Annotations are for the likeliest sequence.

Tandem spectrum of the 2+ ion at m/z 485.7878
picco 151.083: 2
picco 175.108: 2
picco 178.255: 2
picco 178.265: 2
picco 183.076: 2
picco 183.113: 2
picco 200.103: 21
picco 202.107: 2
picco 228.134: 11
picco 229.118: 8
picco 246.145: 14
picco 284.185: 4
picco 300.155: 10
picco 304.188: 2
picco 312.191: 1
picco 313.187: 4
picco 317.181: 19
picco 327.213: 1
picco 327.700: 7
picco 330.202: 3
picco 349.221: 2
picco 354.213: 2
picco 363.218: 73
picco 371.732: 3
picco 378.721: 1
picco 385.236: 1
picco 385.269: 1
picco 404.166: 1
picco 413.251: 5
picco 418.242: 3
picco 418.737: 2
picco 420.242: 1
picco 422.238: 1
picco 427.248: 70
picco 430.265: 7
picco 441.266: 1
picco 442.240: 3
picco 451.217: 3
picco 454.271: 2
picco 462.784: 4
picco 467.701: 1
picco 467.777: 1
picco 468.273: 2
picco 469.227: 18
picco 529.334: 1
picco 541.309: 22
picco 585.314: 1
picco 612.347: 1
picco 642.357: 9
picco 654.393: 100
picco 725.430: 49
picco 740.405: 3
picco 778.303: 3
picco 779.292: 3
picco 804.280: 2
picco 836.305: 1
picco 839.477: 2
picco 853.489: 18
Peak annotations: 200.103 -> int(AQ), 228.134 -> y2-H2O+, 229.118 -> y2-NH3+, 246.145 -> y2+, 300.155 -> y3-NH3+, 313.187 -> int(IAQ), 317.181 -> y3+, 327.213 -> b3+, 327.700 -> b6++, 354.213 -> b7-H2O++, 363.218 -> b7++, 418.242 -> b8-H2O++, 418.737 -> b8-NH3++, 427.248 -> b8++, 430.265 -> y4+, 442.240 -> b4+, 529.334 -> y5+, 541.309 -> b5+, 654.393 -> b6+, 725.430 -> b7+, 853.489 -> b8+
Best match: RVADVIAQV
Match probability: 99%
Elemental formula: C42H75N13O13
Calculated monoisotopic mass: 969.5607 Da
Mass error: +0.3 ppm
Share of listed intensity explained: 82%
Backbone bonds with an ion: 6 of 8
Organism: Homo sapiens
Observed mass: 969.561 Da

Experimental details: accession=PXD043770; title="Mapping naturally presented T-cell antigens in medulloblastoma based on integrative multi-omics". Species: Homo sapiens. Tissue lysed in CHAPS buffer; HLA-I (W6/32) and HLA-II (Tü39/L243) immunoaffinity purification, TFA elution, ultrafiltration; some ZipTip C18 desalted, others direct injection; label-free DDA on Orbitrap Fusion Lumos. Conditions of this sample: material: brain tumor tissue; clinical group: medulloblastoma; extract: HLA class I immunoprecipitation (W6/32). The spectra come from peptides that were not subjected to protease digestion. Tandem mass spectra were obtained on Orbitrap Fusion Lumos by means of CID fragmentation.